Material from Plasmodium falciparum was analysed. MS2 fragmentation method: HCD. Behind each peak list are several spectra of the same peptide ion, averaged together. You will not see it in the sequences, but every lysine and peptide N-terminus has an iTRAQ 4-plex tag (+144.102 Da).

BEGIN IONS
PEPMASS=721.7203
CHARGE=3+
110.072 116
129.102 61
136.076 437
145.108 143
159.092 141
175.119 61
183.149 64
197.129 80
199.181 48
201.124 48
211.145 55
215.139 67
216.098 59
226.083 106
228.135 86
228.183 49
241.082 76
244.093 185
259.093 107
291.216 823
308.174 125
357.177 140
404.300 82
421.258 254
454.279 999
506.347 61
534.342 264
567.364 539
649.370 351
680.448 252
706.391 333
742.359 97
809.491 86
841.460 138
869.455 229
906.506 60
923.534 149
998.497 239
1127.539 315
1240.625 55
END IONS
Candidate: YLIDGYEEINELLYK [confident]
Mods: only the fixed ones
Calculated monoisotopic mass: 2162.1391 Da
Intensity explained: 87%
Bond coverage: 14 of 14
Protein's organism: Plasmodium falciparum
Order not shown by the fragments: none
Assignments:
y2: 454.279
y1: 291.216
y3: 567.364
immonium Y: 136.076
b4: 649.370
b5: 706.391
b8: 1127.539
b3: 534.342
b2: 421.258
y4: 680.448
b7: 998.497
b6: 869.455
int NE: 244.093
y6: 923.534
intact tag: 145.108
int EIN: 357.177
a6: 841.460
b1: 308.174
int EE: 259.093
int NE-H2O: 226.083
int IN: 228.135
y5: 809.491
int EE-H2O: 241.082
a3: 506.347
y6-NH3: 906.506
int NE-CO: 216.098
b9: 1240.625